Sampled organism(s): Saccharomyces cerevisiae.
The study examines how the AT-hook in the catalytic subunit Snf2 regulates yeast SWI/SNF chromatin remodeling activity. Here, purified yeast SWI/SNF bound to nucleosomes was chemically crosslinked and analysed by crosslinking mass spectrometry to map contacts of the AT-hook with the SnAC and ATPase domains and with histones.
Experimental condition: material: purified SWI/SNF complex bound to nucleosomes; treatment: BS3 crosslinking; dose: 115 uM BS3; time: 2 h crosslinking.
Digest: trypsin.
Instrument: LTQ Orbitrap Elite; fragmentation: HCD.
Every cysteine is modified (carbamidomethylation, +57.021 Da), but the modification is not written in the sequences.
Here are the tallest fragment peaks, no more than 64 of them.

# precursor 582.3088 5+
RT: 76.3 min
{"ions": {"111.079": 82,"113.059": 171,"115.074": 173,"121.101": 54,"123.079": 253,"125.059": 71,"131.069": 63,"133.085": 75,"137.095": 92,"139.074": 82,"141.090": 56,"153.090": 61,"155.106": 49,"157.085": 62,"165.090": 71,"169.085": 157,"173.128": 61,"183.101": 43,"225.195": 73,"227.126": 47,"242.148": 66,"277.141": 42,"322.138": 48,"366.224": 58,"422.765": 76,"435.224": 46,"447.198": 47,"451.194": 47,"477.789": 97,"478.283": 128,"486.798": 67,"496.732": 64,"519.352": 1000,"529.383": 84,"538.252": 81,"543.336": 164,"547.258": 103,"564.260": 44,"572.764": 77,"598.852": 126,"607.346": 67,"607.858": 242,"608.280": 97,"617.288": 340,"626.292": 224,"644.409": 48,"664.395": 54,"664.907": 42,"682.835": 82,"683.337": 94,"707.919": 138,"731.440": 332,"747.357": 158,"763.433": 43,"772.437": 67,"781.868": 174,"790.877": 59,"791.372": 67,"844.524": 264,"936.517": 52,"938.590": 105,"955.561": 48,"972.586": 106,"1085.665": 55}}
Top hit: EM(+15.99)AHLGTHVTSAIESIELQISDLLKR - 95%
Modified residues: oxidation on M2
Elemental formula: C125H211N35O42S
Theoretical neutral mass: 2906.5172 Da
Mass error: -3.3 ppm
Species: Saccharomyces cerevisiae
Observed mass: 2906.508 Da
Residues the ladder does not order: E1-H8, S11-A12, L23-R26
Assignments: 242.148 LQ internal, 366.224 y6 2+, 422.765 y7 2+, 447.198 b8 2+, 477.789 y8-H2O 2+, 478.283 y8-NH3 2+, 486.798 y8 2+, 496.732 b9 2+, 529.383 y4, 538.252 b10-H2O 2+, 543.336 y9 2+, 547.258 b10 2+, 598.852 y10-H2O 2+, 607.858 y10 2+, 617.288 b12-H2O 2+, 626.292 b12 2+, 644.409 y5, 664.395 y11 2+, 682.835 b13 2+, 683.337 b13 2+ isotope, 707.919 y12 2+, 731.440 y6, 747.357 b14 2+, 763.433 y13-H2O 2+, 772.437 y13 2+, 781.868 b15-H2O 2+, 790.877 b15 2+, 791.372 b15 2+ isotope, 844.524 y7, 955.561 y8-NH3, 972.586 y8, 1085.665 y9